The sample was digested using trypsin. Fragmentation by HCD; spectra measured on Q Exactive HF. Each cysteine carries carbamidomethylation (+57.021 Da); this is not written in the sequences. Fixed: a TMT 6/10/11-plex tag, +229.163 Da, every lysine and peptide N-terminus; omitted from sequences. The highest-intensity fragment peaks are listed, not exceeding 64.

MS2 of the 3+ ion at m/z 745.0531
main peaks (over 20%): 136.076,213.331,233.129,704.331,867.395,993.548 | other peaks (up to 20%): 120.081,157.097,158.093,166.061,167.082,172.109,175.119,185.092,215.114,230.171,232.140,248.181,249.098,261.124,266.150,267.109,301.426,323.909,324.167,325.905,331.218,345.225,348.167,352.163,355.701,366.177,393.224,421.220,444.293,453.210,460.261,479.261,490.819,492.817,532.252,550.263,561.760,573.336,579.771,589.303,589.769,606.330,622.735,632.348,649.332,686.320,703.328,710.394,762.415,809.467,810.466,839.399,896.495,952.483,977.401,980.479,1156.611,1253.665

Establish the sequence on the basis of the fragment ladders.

The neutral mass is 2232.137 Da for the 3+ precursor at m/z 745.0531.

y ladder as read from the C-terminus, with water plus a proton (19.018) as the base:
y1 175.119: +156.101 = R
y2 232.140: +57.021 = G
y3 345.225: +113.085 = L/I
y4 444.293: +99.068 = V
y5 573.336: +129.043 = E
y6 710.394: +137.058 = H
y7 809.467: +99.073 = V
y8 896.495: +87.028 = S
y9 993.548: +97.053 = P
y10 1156.611: +163.063 = Y
y11 1253.665: +97.054 = P
Remainder from the last y ion to MH+: 979.48 = an unread stretch

We read the b series from the N-terminus, starting from a proton (1.007):
b1 331.218: +330.211 = T with the terminal +229.16
b2 460.261: +129.043 = E
b3 589.303: +129.042 = E
b4 704.331: +115.028 = D
b5 867.395: +163.064 = Y
b6 980.479: +113.084 = L/I

The sequence assigned to this spectrum is TEEDYIPYPSVHEVLGR, and its computed mass is 2232.127 Da. The steps do not tell L from I, so the letters chosen there are not shown by the ladders.

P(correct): 0.99
Fragment ions: 175.119 y1 +R; 232.140 y2 +G; 345.225 y3 +L; 444.293 y4 +V; 573.336 y5 +E; 710.394 y6 +H; 355.701 y6++; 809.467 y7 +V; 896.495 y8 +S; 993.548 y9 +P; 1156.611 y10 +Y; 1253.665 y11 +P; 331.218 b1 +T; 460.261 b2 +E; 589.303 b3 +E; 704.331 b4 +D; 867.395 b5 +Y; 980.479 b6 +I; 158.093 y1-NH3; 215.114 y2-NH3; 686.320 b4-H2O; 839.399 a5; 952.483 a6; 157.097 int. PS-CO; 167.082 int. PS-H2O; 185.092 int. PS; 233.129 int. PY-CO; 249.098 int. HE-H2O; 261.124 int. PY; 267.109 int. HE; 324.167 int. SVH; 348.167 int. VHE-H2O; 366.177 int. VHE; 421.220 int. PSVH; 453.210 int. SVHE; 479.261 int. HEVL; 550.263 int. PSVHE; 649.332 int. PSVHEV; 136.076 imm Y; 230.171 whole tag